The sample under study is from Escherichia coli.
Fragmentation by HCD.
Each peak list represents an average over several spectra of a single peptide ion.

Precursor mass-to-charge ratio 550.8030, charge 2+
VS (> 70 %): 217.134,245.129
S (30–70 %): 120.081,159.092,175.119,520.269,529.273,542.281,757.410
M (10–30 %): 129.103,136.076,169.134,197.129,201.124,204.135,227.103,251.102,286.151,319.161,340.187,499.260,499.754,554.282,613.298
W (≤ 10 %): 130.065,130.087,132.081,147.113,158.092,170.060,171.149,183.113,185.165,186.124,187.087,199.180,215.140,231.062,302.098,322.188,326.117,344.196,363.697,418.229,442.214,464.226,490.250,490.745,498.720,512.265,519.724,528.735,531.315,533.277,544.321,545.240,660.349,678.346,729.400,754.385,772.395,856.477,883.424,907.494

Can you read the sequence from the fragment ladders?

For the precursor at m/z 550.8030 in charge state 2+, the neutral mass is 1099.591 Da.

For the y series, read from the C-terminus and start from water plus a proton (19.018):
y1 147.113: +128.095 = K
y2 204.135: +57.022 = G
y3 319.161: +115.026 = D
y4 418.229: +99.068 = V
y5 531.315: +113.086 = L/I
y6 660.349: +129.034 = E
y7 757.410: +97.061 = P
y8 856.477: +99.067 = V
Beyond the last y ion, up to the whole peptide (MH+): 244.12 = a gap consistent with F + P, or L/I + M

Beginning at a proton (1.007), read the b ions from the N-terminus:
b2 245.129: +244.122 = a gap consistent with F + P, or L/I + M
b3 344.196: +99.067 = V

Result: [gap 244.122]VPELVDGK, incomplete where a mass is shown. L stands for leucine or isoleucine, which have the same mass.

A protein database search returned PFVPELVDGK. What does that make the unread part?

PF accounts for the 244.122 gap (calc. 244.121).
Its calculated mass is 1099.591 Da, and the precursor gives 1099.591.

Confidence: very high
What each peak is: immonium F 120.081; y1-H2O 129.103; y1-NH3 130.087; y1 147.113; y2-H2O 186.124; y2 204.135; a2 217.134; b2 245.129; y3 319.161; int(PEL) 340.187; b3 344.196; y4 418.229; y5 531.315; int(PELVD) 554.282; y6 660.349; y7 757.410; y8 856.477